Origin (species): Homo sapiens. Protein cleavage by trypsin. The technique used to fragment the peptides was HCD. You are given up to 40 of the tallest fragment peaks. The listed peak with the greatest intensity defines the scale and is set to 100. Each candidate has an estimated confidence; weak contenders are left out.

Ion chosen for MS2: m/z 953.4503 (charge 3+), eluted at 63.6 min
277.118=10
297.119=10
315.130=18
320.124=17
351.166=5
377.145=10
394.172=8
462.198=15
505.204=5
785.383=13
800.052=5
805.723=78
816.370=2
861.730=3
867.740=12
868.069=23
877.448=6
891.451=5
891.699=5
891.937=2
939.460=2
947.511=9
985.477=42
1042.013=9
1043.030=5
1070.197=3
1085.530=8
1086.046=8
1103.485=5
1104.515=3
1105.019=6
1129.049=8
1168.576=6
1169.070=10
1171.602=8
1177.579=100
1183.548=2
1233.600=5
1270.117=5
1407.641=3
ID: [Carbamyl]-FEGQPSSLPLENETDSHPSSSNTVKK
Match confidence: highly likely
Modified residues: carbamylation on the N-terminus
Bond coverage: 9 of 25
Neutral mass: 2857.329 Da
Explained peaks: [(1177.579, "y22²⁺"), (985.477, "y18²⁺"), (315.130, "int(EGQ)"), (320.124, "b2"), (297.119, "int(EGQ-H2O)"), (1169.070, "y22-NH3²⁺"), (377.145, "b3"), (947.511, "y9"), (1042.013, "y19²⁺"), (1171.602, "y11"), (1129.049, "y21²⁺"), (1085.530, "y20²⁺"), (1168.576, "y22-H2O²⁺"), (1270.117, "y24²⁺"), (505.204, "b4")]